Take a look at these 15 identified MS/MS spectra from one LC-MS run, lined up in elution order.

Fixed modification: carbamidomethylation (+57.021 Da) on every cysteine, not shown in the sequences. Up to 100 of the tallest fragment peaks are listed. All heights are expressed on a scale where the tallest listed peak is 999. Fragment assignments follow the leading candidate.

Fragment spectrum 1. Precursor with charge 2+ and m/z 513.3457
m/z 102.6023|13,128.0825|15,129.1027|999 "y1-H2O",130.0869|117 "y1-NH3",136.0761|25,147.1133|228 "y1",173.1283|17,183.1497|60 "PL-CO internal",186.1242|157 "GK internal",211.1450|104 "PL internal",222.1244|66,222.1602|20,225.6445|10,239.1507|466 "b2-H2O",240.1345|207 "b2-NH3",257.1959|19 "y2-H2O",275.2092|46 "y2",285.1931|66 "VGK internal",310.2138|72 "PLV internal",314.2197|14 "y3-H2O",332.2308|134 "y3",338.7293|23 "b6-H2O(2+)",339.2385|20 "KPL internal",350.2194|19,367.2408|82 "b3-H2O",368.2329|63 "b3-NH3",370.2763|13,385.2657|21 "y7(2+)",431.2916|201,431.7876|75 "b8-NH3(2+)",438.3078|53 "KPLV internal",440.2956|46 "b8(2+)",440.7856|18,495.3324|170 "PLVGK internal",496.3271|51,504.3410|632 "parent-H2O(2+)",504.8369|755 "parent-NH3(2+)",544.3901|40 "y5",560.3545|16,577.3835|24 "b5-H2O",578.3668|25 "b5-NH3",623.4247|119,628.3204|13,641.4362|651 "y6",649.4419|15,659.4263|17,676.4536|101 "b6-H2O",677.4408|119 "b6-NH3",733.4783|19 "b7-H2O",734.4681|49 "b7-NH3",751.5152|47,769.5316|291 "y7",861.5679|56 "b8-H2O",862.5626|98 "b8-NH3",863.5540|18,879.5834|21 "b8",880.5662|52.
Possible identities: {"QKKPLVGKK": "very strong"}
PTMs: none
Precursor error: +1.1 ppm
Explained intensity: 89%
Bonds covered: 6 of 8
Order not shown by the fragments: Q1-K2, L5-V6

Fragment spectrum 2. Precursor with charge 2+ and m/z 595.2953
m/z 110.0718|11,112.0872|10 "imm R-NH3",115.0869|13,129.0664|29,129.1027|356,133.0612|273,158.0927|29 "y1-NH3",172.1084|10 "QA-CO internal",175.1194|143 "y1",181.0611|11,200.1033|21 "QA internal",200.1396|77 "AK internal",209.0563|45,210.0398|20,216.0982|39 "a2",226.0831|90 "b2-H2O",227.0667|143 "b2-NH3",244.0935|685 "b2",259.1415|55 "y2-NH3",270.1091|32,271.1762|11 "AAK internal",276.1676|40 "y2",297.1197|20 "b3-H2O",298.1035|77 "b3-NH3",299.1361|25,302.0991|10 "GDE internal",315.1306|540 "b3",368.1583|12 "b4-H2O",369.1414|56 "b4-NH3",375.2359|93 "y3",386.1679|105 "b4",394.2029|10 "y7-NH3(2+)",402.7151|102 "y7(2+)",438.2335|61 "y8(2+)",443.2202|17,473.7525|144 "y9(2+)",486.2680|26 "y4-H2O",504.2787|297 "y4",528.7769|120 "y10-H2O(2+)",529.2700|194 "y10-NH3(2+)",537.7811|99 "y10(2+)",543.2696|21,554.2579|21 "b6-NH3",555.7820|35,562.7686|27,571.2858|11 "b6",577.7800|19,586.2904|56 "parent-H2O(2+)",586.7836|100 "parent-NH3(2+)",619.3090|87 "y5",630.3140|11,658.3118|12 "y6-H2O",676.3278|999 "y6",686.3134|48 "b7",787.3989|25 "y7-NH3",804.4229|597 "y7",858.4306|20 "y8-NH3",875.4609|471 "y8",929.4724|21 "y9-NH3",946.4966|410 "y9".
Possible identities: {"DQAAKGDEVTR": "very strong"}
PTMs: none
Precursor error: +2.2 ppm
Explained intensity: 87%
Bonds covered: 10 of 10
Order not shown by the fragments: none

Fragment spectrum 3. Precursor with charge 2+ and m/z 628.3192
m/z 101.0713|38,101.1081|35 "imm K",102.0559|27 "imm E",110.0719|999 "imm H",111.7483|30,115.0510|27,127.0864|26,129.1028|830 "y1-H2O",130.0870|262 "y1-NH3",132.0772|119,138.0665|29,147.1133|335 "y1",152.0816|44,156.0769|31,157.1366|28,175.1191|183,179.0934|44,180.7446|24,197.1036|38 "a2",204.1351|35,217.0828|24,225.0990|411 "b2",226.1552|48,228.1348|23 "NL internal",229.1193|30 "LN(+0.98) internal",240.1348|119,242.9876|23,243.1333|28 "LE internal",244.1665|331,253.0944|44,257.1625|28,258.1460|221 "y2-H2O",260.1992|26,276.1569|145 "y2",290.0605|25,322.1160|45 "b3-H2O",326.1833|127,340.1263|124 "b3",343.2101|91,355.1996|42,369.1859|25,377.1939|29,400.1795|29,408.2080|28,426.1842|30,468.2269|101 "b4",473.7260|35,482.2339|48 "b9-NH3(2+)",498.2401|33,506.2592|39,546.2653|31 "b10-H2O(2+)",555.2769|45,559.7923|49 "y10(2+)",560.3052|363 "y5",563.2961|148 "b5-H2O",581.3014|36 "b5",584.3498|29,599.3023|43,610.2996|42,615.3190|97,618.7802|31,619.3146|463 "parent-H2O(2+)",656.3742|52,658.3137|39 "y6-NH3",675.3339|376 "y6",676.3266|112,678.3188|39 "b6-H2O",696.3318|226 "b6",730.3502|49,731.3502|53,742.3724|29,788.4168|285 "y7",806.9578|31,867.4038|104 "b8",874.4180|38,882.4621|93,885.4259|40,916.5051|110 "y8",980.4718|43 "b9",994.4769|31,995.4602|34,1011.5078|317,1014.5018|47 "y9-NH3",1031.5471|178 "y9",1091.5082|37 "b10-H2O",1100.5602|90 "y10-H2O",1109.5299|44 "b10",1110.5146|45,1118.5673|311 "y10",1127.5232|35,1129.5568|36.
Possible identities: {"HSDKLN(+0.98)GNLEK": "very strong"}
PTMs: deamidation on N6
Precursor error: +2.7 ppm
Explained intensity: 68%
Bonds covered: 9 of 10
Order not shown by the fragments: G7-N8

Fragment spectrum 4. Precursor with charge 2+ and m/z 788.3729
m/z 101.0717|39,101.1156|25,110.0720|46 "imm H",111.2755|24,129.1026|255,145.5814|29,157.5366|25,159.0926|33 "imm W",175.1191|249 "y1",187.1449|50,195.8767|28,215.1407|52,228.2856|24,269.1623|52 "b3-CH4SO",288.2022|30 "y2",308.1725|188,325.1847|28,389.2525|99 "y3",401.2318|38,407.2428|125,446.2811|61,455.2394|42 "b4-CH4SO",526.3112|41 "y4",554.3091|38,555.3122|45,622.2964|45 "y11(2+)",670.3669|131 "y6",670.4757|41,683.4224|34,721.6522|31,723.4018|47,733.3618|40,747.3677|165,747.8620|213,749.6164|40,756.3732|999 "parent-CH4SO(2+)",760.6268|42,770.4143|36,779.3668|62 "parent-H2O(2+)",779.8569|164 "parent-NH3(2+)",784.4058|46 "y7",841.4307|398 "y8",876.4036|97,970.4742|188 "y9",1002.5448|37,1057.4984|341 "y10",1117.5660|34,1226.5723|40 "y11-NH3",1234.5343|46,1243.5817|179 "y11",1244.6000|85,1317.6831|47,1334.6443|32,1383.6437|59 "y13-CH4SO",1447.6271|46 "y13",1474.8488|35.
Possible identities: {"KGM(+15.99)WSEGNGSHTIR": "very strong"}
PTMs: oxidation on M3
Precursor error: +3.3 ppm
Explained intensity: 60%
Bonds covered: 11 of 13
Order not shown by the fragments: G2-M3, G9-S10

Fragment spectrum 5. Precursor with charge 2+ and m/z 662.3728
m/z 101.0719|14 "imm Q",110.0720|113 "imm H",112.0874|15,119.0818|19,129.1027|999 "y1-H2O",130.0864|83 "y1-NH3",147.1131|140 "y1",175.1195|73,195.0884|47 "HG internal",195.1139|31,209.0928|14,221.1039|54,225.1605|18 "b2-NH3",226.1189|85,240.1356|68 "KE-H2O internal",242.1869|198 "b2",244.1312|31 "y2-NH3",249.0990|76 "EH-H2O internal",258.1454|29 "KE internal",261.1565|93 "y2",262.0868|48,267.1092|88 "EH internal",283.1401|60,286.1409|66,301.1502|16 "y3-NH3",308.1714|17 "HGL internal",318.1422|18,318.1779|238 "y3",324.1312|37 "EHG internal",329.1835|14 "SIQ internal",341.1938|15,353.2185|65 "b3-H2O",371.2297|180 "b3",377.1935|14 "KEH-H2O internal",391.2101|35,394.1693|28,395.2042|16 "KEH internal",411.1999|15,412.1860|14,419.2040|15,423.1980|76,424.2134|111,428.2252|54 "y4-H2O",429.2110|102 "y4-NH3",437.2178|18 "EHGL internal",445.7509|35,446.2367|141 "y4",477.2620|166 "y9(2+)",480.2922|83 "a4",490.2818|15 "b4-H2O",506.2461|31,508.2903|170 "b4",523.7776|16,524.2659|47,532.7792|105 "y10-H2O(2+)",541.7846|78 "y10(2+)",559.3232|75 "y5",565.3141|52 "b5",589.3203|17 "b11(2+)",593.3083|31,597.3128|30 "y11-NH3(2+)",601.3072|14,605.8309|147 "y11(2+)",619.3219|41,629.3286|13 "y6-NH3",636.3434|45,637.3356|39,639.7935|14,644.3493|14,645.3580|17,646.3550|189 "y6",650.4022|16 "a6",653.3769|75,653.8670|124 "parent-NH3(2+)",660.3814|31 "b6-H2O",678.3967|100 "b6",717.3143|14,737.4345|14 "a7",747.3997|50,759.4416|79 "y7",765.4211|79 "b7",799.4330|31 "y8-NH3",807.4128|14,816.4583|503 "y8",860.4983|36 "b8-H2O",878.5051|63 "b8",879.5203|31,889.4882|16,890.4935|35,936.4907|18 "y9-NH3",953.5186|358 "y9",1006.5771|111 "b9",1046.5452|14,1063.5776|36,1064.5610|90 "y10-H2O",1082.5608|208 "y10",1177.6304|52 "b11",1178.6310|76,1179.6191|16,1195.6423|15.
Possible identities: {"LKEHGLSIQGNK": "very strong"}
PTMs: none
Precursor error: +0.3 ppm
Explained intensity: 80%
Bonds covered: 11 of 11
Order not shown by the fragments: none

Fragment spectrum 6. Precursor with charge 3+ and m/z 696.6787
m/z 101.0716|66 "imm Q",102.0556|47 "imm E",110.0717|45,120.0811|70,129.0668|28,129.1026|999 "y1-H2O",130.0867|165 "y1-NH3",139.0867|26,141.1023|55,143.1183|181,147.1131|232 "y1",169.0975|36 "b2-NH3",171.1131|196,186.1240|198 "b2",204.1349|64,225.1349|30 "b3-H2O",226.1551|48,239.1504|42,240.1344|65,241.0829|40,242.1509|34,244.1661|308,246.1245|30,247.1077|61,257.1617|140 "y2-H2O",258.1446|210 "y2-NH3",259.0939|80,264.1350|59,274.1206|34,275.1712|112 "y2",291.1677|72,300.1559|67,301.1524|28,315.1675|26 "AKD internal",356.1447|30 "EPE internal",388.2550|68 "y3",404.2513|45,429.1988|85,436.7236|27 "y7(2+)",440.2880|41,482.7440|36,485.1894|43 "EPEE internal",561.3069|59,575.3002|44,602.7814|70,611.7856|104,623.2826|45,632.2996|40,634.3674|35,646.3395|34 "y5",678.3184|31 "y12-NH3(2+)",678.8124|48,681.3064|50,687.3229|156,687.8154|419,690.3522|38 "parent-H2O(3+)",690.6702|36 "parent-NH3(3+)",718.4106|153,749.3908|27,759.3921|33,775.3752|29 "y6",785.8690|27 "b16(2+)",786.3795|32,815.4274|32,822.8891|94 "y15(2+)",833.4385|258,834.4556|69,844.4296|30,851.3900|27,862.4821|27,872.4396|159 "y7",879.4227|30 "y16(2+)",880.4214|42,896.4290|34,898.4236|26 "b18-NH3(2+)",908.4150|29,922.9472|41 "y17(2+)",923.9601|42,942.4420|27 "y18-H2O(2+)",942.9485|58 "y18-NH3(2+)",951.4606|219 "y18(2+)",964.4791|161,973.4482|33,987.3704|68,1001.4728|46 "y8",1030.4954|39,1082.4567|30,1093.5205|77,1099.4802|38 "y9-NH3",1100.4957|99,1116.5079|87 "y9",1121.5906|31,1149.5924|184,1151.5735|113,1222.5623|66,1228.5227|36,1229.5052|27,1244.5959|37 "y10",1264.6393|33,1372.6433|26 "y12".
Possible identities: {"GKGSLGSQGAKDEPEEELQK via the M+1 peak": "strong"}
PTMs: none
Explained intensity: 43%
Bonds covered: 15 of 19
Order not shown by the fragments: G1-K2, G6-Q8, G9-A10

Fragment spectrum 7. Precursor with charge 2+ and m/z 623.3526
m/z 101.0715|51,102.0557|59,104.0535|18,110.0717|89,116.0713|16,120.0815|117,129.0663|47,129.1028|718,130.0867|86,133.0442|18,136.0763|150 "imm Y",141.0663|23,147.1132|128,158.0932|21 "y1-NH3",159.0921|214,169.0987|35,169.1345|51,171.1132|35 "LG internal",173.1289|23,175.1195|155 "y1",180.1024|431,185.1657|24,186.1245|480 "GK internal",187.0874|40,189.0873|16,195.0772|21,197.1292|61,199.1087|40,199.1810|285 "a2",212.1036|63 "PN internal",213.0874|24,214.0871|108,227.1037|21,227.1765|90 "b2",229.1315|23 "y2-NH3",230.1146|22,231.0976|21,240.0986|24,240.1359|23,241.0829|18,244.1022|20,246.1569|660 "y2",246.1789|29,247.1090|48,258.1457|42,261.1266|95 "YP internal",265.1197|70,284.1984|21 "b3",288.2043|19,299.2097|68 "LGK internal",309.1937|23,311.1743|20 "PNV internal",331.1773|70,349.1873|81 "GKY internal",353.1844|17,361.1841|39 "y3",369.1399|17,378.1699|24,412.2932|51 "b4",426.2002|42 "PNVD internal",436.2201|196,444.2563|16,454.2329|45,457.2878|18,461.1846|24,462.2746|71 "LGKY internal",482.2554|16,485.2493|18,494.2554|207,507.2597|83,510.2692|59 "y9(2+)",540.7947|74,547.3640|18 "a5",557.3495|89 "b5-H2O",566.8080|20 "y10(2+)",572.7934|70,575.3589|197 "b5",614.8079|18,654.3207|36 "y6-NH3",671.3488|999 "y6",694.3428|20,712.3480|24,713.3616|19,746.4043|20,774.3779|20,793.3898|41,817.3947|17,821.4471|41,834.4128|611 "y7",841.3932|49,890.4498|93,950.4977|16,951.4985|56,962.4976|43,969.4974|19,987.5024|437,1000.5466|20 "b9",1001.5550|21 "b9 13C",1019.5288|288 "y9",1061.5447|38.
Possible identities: {"LLGKYPNVDAR": "very strong"}
PTMs: none
Precursor error: +2.3 ppm
Explained intensity: 51%
Bonds covered: 8 of 10
Order not shown by the fragments: P6-V8

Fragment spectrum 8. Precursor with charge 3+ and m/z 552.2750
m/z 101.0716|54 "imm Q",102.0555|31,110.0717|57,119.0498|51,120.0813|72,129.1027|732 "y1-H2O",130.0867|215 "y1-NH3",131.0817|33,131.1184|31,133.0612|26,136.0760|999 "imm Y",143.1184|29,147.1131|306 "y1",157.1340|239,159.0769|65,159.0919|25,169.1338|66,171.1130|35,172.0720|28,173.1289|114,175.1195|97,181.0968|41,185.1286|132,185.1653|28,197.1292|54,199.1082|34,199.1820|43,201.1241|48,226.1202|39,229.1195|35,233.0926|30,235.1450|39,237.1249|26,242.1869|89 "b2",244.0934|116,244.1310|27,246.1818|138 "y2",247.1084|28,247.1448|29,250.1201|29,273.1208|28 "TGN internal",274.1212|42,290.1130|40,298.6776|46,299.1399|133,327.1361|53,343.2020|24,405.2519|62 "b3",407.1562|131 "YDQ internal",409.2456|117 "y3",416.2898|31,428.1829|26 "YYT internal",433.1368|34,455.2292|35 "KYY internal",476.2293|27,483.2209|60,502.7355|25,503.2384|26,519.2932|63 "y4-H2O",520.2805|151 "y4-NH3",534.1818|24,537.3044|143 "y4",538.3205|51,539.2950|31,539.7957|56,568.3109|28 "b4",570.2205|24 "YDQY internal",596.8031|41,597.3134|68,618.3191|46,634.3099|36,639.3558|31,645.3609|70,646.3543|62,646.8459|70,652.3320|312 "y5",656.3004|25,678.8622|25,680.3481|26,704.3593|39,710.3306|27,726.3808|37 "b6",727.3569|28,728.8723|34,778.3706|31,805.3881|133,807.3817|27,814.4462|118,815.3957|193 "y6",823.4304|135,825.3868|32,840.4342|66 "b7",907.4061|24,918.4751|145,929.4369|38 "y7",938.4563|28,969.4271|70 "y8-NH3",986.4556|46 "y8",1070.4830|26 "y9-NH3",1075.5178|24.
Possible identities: {"LKYYTGNYDQYVK": "very strong"}
PTMs: none
Precursor error: -0.4 ppm
Explained intensity: 52%
Bonds covered: 11 of 12
Order not shown by the fragments: L1-K2

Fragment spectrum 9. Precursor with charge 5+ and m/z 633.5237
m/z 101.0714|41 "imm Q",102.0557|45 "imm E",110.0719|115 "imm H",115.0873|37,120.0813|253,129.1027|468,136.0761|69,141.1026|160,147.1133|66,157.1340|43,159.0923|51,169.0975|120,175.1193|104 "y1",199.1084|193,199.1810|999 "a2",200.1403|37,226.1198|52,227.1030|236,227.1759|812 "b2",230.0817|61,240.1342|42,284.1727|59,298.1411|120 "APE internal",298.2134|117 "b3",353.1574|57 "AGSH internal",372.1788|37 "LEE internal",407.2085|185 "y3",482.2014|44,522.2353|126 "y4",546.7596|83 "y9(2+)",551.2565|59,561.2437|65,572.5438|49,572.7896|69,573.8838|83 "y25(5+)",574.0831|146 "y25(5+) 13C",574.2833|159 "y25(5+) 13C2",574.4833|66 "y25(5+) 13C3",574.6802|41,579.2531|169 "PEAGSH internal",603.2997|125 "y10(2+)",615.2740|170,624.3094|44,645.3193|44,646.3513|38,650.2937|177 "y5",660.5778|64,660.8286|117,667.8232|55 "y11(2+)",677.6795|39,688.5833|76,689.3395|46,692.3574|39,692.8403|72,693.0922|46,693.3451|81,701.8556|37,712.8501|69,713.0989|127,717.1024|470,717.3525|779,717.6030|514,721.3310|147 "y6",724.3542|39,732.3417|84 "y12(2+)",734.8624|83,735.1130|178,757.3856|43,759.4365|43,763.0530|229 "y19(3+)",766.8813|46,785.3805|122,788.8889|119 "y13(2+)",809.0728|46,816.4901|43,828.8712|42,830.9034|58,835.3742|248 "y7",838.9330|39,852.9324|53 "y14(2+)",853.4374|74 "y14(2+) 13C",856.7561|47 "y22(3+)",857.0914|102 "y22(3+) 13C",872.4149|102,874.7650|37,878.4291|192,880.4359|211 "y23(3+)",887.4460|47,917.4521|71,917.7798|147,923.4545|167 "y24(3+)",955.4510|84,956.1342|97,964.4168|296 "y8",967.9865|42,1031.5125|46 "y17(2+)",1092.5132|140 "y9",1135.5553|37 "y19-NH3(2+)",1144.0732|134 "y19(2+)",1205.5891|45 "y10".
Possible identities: {"LLAPEAGSHPQQTQKLEEIKENAQDTMR via the M+1 peak": "strong"}
PTMs: none
Explained intensity: 47%
Bonds covered: 20 of 27
Order not shown by the fragments: G7-H9, P10-Q11, Q12-Q14, T26-M27

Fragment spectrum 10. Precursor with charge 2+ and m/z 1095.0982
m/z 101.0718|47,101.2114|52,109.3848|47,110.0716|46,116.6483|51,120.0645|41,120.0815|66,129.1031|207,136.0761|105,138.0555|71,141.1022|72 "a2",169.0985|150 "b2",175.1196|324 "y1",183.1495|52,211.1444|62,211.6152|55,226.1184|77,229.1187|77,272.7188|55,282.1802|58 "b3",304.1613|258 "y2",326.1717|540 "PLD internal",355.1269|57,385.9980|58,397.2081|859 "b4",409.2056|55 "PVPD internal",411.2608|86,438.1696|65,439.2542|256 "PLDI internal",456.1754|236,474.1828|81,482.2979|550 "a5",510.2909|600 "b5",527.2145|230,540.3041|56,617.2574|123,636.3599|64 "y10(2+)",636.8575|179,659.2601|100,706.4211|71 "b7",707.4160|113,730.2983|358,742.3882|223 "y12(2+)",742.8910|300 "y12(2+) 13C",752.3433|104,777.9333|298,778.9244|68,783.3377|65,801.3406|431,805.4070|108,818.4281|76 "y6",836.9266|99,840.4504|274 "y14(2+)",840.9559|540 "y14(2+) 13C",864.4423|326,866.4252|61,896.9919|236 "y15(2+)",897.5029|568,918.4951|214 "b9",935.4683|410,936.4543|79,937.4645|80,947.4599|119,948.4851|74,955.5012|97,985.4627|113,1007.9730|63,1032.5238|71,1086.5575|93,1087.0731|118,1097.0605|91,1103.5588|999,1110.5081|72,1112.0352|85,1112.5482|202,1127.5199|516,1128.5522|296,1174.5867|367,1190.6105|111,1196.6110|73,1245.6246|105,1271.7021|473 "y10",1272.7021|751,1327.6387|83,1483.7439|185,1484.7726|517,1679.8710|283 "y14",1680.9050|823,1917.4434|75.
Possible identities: {"APLDIPVPDPVKEKEKEER": "very strong"}
PTMs: none
Precursor error: +3.6 ppm
Explained intensity: 36%
Bonds covered: 9 of 18
Order not shown by the fragments: A1-P2, P6-V7, P8-D9, P10-E13, K14-E17

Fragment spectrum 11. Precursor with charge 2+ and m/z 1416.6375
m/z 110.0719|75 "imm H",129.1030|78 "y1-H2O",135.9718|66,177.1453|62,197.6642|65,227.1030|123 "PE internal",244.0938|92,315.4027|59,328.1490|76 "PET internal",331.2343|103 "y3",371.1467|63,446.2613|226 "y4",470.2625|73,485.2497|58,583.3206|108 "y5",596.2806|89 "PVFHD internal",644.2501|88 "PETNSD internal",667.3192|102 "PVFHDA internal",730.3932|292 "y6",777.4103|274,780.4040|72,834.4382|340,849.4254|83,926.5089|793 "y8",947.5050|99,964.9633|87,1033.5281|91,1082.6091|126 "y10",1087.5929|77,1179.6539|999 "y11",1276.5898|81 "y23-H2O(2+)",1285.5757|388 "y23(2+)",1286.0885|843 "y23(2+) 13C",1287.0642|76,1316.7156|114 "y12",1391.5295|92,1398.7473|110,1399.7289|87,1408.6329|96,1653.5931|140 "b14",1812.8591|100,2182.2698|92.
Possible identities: {"FDPETNSDDACTYHPGVPVFHDALK": "strong"}
PTMs: only the fixed ones
Precursor error: +3.8 ppm
Explained intensity: 68%
Bonds covered: 9 of 24
Order not shown by the fragments: F1-D2, P3-Y13, G16-V17, P18-V19, A23-K25

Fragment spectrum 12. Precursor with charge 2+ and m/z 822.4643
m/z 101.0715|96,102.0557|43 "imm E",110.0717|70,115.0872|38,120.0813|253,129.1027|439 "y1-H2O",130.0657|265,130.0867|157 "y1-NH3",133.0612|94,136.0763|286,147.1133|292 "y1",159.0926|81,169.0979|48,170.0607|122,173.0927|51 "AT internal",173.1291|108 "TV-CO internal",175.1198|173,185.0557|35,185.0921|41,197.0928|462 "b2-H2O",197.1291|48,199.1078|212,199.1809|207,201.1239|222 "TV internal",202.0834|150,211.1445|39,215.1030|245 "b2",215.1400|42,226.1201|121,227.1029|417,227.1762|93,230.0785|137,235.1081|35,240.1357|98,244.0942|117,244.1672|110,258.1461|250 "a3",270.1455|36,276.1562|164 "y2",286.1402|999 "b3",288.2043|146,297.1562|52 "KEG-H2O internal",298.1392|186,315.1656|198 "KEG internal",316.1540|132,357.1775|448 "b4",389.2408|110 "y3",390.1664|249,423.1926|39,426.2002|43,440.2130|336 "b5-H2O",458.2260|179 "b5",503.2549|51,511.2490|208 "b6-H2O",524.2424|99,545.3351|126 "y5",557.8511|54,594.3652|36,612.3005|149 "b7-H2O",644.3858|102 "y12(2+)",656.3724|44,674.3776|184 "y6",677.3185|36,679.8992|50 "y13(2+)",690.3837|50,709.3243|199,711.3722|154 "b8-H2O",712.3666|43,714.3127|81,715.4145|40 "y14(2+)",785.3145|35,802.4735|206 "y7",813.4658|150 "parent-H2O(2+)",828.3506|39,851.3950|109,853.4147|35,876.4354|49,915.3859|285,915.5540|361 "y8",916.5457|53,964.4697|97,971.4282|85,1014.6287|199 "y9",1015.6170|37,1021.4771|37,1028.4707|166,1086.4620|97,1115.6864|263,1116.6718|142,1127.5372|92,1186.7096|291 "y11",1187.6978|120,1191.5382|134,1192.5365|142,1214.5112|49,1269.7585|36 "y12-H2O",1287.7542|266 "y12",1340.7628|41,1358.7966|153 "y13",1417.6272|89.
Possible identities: {"(+42.01)-TAAATATVLKEGVLEK": "very strong"}
PTMs: acetylation on the N-terminus
Precursor error: -0.1 ppm
Explained intensity: 51%
Bonds covered: 12 of 15
Order not shown by the fragments: T1-A2, A6-T7, G12-V13

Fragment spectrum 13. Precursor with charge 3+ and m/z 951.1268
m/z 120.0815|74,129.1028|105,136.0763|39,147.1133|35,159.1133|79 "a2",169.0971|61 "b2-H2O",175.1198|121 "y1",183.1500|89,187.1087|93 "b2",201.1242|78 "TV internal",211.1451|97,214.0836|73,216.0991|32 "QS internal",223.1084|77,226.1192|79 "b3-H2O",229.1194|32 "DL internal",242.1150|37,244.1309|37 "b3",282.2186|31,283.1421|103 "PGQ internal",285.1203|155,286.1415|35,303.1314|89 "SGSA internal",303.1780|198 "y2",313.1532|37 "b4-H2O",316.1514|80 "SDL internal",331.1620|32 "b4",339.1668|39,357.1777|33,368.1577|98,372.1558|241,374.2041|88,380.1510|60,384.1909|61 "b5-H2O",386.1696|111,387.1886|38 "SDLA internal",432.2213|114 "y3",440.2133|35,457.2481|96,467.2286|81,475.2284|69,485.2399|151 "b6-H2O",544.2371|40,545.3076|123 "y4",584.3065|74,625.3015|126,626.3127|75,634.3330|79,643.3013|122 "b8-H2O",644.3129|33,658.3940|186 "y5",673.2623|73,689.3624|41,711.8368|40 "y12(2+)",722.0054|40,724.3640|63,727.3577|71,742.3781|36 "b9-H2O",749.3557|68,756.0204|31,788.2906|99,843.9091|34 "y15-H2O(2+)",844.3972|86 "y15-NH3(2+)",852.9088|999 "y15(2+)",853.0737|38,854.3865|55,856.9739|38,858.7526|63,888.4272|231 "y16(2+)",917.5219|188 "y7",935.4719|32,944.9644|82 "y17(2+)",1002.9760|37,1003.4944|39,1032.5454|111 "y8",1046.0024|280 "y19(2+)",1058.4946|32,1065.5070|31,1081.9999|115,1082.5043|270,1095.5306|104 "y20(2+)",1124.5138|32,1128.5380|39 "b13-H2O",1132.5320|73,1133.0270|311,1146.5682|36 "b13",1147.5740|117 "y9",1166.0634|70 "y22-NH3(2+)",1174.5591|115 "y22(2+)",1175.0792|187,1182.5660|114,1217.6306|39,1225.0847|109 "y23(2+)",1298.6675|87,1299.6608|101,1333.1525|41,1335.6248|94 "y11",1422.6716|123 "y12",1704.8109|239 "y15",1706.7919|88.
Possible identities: {"VSGSATGTVSDLAPGQSGMDDMKLLEQR via the M+1 peak": "strong"}
PTMs: none
Explained intensity: 53%
Bonds covered: 20 of 27
Order not shown by the fragments: V1-S2, G7-T8, S10-D11, P14-Q16, G18-M19, M22-K23

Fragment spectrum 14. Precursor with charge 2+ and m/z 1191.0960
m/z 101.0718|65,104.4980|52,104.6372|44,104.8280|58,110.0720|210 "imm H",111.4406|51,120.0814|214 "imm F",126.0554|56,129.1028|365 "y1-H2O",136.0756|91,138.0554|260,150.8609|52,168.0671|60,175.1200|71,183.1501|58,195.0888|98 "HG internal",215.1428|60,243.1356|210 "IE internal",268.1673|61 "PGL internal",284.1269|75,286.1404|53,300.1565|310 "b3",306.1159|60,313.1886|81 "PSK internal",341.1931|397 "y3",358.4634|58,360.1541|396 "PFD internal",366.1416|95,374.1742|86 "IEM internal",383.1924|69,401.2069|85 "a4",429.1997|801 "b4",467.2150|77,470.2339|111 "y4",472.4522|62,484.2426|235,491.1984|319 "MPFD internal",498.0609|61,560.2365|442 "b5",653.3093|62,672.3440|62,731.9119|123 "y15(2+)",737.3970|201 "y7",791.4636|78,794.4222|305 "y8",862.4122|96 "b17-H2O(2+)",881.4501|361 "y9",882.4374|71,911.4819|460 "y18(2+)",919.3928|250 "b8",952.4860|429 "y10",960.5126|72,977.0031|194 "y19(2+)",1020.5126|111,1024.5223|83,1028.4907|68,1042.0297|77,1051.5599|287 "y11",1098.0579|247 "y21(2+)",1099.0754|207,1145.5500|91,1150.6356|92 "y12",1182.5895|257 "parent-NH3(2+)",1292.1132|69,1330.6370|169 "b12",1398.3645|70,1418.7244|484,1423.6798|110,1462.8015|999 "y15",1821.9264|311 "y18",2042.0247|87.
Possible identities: {"ADIEMPFDPSKVVASGPGLEHGK": "very strong"}
PTMs: none
Precursor error: +1.7 ppm
Explained intensity: 71%
Bonds covered: 13 of 22
Order not shown by the fragments: A1-D2, P6-D8, P9-K11, P17-L19, H21-K23

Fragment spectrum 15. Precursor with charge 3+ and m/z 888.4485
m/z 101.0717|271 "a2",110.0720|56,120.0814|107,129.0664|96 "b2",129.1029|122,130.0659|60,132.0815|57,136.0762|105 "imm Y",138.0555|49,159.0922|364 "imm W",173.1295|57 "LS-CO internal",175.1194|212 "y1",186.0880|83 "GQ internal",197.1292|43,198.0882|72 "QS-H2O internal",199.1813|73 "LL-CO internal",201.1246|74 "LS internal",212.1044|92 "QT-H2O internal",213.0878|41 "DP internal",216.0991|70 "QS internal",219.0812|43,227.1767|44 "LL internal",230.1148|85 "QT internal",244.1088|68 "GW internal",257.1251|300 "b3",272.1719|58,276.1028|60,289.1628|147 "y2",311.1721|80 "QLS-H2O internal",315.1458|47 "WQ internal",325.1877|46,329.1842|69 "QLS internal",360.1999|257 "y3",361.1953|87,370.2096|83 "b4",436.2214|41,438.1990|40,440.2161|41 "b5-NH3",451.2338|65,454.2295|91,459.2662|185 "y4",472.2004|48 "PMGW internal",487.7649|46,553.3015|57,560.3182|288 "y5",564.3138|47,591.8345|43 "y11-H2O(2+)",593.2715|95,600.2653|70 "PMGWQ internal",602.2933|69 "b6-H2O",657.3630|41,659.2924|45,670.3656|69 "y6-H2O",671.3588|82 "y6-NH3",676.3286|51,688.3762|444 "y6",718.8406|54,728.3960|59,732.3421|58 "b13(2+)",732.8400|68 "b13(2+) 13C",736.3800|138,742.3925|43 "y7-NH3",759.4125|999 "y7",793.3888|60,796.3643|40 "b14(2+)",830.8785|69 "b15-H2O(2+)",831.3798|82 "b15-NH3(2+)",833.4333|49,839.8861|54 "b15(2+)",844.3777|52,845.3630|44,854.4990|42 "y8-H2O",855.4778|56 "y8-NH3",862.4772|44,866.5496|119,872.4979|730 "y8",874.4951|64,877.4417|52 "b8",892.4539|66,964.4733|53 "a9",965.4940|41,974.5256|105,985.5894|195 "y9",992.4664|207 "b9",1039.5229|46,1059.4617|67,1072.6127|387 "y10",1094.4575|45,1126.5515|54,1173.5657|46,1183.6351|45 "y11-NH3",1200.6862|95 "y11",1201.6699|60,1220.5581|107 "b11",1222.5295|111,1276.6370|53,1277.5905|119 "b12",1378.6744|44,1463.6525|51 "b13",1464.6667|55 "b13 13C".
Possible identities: {"AGQLSYKEDPMGWQSLLAQTVANR": "very strong"}
PTMs: none
Precursor error: +2.4 ppm
Explained intensity: 73%
Bonds covered: 18 of 23
Order not shown by the fragments: A1-G2, S5-E8, P10-M11

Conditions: The material is from Homo sapiens. Sample details: material: cell line; strain: PEO1. Digestion of the proteins employed trypsin. The technique used to fragment the peptides was HCD.